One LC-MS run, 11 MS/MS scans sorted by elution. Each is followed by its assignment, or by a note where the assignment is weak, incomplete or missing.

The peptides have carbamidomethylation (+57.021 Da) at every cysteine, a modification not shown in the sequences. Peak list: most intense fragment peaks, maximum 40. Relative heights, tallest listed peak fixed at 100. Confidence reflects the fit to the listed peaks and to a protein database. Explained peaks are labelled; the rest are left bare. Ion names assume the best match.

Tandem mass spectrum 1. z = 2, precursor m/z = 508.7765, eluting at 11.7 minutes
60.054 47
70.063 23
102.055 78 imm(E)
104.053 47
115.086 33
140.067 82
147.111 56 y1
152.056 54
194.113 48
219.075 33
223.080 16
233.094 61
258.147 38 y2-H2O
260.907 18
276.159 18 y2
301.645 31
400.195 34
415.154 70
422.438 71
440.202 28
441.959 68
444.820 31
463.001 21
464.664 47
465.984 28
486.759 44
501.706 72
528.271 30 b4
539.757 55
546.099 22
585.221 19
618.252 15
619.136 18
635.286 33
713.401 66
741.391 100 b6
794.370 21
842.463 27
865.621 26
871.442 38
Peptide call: RLEENVEK
How sure: 0.90
Modified residues: none

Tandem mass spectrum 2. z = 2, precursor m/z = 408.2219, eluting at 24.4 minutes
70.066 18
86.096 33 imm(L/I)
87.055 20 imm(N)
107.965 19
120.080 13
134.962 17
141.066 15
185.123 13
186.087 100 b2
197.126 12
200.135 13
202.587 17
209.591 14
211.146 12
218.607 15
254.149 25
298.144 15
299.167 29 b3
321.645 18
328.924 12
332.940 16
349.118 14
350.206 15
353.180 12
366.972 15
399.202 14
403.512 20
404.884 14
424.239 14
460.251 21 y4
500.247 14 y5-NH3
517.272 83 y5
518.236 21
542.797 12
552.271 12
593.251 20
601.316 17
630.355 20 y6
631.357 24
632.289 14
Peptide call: ANIGGLDR
How sure: 0.90
Modified residues: none

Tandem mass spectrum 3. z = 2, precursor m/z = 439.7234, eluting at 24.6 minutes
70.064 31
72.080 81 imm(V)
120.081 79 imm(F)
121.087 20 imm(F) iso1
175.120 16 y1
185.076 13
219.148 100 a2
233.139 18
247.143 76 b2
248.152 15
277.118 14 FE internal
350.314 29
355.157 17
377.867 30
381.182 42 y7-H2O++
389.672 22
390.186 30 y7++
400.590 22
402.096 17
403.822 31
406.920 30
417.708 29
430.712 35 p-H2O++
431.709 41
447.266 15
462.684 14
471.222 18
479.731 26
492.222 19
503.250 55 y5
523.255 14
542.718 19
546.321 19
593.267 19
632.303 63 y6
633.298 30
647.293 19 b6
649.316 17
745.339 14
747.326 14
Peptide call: VFEDGVGR
How sure: 0.98
Modified residues: none

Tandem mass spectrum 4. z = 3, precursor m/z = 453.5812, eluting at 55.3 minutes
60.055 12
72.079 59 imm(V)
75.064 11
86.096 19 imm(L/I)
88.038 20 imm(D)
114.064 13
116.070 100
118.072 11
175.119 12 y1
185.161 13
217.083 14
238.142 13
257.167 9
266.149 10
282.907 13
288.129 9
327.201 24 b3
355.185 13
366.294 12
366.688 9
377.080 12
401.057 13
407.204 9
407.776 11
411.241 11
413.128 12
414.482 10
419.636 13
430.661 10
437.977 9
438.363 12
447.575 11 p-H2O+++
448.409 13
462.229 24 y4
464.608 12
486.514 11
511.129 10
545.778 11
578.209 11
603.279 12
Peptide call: LVNLATDAVTDAR
How sure: 0.90
Modified residues: none

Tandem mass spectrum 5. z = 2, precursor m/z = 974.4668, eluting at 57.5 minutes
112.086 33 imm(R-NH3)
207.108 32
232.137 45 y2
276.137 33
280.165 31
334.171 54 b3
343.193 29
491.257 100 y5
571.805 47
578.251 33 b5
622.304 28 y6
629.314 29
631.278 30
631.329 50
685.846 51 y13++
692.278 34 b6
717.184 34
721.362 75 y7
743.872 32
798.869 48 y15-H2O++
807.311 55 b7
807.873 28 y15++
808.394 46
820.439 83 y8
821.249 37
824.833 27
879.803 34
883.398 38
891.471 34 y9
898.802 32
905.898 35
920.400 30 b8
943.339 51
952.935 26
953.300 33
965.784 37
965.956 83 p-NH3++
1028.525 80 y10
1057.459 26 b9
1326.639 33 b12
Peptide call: AYVEDNDIHAVVMGTTGR
How sure: 0.99
Modified residues: none

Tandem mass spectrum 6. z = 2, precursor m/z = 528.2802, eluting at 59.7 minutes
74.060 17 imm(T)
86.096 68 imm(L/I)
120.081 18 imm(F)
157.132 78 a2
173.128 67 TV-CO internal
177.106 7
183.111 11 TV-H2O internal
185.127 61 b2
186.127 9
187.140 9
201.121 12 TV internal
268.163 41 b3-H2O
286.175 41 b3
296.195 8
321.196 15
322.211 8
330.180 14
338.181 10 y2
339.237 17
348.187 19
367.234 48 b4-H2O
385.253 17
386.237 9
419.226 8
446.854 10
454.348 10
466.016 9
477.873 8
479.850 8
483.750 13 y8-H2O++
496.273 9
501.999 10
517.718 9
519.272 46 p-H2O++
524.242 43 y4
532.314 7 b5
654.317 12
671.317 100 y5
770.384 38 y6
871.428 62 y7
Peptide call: ALTVFGEYR
How sure: 0.99
Modified residues: none

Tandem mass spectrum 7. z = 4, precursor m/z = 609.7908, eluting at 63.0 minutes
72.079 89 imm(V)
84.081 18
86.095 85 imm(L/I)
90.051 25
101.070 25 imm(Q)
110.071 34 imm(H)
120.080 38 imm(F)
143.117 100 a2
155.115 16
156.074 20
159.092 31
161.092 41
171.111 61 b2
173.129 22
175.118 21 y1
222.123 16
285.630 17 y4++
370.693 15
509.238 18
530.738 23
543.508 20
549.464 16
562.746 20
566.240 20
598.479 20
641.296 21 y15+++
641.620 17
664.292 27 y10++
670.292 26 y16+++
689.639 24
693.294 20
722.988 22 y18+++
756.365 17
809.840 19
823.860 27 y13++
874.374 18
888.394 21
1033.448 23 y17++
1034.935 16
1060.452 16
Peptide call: GIVTGSFQFDGHVEQYTHEER
How sure: 0.90
Modified residues: none

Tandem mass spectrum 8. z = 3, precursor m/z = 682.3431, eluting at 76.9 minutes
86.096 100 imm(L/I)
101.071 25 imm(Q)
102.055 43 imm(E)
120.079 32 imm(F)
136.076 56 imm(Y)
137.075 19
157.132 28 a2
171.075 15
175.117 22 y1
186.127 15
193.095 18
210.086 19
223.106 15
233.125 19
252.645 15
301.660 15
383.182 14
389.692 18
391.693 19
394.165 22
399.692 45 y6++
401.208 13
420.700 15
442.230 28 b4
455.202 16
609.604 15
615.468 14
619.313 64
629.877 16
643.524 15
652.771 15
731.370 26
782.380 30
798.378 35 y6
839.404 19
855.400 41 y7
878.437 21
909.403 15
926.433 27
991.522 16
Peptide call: AIQEITYSGNLGPYTFDR
How sure: 0.60

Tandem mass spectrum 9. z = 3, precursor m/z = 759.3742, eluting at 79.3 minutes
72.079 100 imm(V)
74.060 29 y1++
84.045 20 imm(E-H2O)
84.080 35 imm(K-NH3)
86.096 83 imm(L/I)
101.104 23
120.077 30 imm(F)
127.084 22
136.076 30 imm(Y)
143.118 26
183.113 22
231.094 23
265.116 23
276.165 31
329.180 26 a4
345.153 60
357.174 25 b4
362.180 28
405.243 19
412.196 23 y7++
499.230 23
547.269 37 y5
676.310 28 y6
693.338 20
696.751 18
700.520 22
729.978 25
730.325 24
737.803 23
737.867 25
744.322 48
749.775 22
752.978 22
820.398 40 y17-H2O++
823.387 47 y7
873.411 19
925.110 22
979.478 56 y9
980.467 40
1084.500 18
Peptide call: GADIVYHAAGATGLGVFEAAEEK
How sure: 0.90
Modified residues: none

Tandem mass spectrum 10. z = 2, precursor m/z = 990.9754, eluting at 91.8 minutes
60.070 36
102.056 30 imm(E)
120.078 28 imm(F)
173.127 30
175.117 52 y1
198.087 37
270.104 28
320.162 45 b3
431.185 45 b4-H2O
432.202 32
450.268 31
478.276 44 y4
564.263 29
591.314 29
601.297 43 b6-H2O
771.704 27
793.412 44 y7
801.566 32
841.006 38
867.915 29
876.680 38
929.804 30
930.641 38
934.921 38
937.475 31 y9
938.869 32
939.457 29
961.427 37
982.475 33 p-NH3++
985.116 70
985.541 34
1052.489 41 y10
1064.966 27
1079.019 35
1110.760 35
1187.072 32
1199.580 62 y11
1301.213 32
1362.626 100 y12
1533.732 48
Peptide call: AFTEGIYFDGSSIDGFVR
How sure: 0.90
Modified residues: none

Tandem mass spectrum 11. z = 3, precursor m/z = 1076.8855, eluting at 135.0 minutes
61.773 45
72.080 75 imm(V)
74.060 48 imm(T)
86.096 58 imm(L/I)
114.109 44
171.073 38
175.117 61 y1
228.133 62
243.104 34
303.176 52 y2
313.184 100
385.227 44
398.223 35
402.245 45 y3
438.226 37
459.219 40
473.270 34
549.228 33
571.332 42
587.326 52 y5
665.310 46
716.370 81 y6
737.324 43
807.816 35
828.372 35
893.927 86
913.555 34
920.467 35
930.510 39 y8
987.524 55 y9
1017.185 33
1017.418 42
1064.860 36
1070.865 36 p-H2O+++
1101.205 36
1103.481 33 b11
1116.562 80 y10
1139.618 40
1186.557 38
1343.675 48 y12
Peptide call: LAGTNAEEGMEILNTELVQVEGTLENAVQR
How sure: 0.90
Modified residues: none

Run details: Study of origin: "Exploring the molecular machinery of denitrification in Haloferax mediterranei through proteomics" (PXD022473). Sample origin: Haloferax mediterranei ATCC 33500. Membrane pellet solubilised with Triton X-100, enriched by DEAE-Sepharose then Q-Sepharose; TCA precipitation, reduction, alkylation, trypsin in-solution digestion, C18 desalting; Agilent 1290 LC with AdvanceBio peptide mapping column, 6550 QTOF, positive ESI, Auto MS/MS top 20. Sample details: strain: R-4 (ATCC 33500); material: membrane fraction (detergent micelles); genotype: wild type; treatment: anaerobic with 50 mM nitrate (denitrifying); time: 6 days anaerobic incubation; medium: 20% salt water with 0.5% yeast extract; extract: Triton X-100 solubilised membrane proteins; method: reversed-phase peptide LC, positive ESI QTOF, Auto MS/MS. For digestion, trypsin was used. Peptides were fragmented with CID.